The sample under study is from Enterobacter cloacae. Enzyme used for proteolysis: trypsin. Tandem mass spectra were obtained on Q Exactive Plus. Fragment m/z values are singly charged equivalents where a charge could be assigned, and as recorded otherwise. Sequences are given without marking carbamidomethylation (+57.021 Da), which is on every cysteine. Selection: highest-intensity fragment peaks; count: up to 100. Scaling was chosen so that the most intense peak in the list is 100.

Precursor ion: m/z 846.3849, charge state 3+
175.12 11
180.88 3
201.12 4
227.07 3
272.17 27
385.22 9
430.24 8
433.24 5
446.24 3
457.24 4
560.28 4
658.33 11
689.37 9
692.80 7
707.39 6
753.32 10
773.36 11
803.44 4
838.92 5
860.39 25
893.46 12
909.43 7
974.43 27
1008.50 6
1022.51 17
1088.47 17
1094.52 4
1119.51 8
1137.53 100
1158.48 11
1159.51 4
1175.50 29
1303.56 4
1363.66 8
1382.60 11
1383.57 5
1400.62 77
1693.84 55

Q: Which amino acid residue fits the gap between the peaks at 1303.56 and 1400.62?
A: The spacing comes out at 97.06. That corresponds to proline (P), residue mass 97.05.

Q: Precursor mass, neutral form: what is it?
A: The neutral mass is 2536.133 Da, from (m/z − 1.00728) × 3.

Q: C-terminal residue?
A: Arginine [R].

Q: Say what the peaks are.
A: y1 (175.12); a2 (201.12); y2 (272.17); b3 (385.22); y4 (430.24); y6 (658.33); b7-H2O (689.37); b7 (707.39); y7 (773.36); y8 (860.39); b8 (893.46); y9 (974.43); b9 (1022.51); y10 (1088.47); b10-H2O (1119.51); b10 (1137.53); y11-NH3 (1158.48); y11 (1175.50); y13 (1303.56); y14-H2O (1382.60); y14 (1400.62)

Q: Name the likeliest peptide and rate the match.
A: EVRPPAGWEDPGASNNSDNNGTPR [0.99]